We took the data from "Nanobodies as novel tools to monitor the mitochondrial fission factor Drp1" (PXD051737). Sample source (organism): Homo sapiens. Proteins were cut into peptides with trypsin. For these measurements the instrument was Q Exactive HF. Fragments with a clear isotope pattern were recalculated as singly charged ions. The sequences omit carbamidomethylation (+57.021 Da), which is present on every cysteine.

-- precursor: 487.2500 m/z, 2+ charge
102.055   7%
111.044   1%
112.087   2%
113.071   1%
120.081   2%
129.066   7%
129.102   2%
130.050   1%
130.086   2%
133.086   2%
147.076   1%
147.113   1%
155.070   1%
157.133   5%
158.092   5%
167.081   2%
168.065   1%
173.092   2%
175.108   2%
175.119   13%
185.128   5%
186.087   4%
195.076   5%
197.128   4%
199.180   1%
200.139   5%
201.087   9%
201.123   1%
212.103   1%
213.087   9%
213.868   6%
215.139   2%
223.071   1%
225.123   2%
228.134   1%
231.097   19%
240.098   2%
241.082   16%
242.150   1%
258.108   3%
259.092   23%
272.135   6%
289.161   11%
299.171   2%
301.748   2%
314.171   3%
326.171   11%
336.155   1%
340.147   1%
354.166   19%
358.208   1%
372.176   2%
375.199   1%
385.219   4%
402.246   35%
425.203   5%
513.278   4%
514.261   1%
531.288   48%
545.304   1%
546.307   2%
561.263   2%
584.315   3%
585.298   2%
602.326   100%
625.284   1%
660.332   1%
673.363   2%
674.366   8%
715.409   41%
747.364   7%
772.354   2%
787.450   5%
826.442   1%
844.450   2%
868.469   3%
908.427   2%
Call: Q[Deamidated]EIAEINR (0.99)
PTMs: deamidation on Q1
Molecular formula: C40H68N12O16
Calculated mass: 972.4876 Da
Precursor error: -2.2 ppm
Bond coverage: 7 of 7
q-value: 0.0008
Ions assigned:
a1: 102.055
imm R-17: 112.087
internal-IA-28: 157.133
y1-17: 158.092
internal-AE-28: 173.092
y1: 175.119
internal-IA: 185.128
internal-IN-28: 200.139
internal-AE: 201.087
internal-IN: 228.134
a2: 231.097
b2-18: 241.082
b2: 259.092
y2-17: 272.135
y2: 289.161
internal-EIA: 314.171
b3-18: 354.166
y6^2: 358.208
b3: 372.176
y3-17: 385.219
y3: 402.246
b4-18: 425.203
y4-18: 513.278
y4-17: 514.261
y4: 531.288
y5-18: 584.315
y5-17: 585.298
y5: 602.326
y6: 715.409
y7-18: 826.442
y7: 844.450